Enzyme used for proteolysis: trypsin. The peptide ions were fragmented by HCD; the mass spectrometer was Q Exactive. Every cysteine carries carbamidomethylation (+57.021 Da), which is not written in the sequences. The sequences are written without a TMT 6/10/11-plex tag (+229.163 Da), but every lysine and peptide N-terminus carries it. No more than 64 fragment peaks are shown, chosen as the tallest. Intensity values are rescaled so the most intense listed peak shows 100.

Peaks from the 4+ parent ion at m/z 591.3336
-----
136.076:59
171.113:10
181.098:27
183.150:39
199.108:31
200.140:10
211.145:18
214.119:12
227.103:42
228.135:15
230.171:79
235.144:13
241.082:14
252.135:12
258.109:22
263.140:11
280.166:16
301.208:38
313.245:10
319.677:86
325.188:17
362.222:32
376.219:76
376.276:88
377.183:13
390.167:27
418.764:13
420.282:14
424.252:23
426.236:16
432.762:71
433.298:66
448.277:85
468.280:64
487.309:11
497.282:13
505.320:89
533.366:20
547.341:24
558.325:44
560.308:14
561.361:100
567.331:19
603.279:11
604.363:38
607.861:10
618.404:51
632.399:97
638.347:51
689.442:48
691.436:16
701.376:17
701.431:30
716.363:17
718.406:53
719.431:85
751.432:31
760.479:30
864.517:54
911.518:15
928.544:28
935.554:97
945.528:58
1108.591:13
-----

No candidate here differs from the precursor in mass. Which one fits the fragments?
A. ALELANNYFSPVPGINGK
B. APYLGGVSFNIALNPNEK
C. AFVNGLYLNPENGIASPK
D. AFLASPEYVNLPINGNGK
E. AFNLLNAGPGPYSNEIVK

D; AFLASPEYVNLPINGNGK.

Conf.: 0.99
Assigned peaks: 376.276 y1 +K | 433.298 y2 +G | 547.341 y3 +N | 604.363 y4 +G | 718.406 y5 +N | 928.544 y7 +PI | 301.208 b1 +A | 448.277 b2 +F | 561.361 b3 +L | 632.399 b4 +A | 719.431 b5 +S | 945.528 b7 +PE | 1108.591 b8 +Y | 701.376 y5-NH3 | 911.518 y7-NH3 | 420.282 a2 | 533.366 a3 | 691.436 a5 | 325.188 internal-NLP | 377.183 internal-YVN | 390.167 internal-PEY | 603.279 internal-PEYVN | 716.363 internal-PEYVNL | 136.076 imm Y | 230.171 tag ion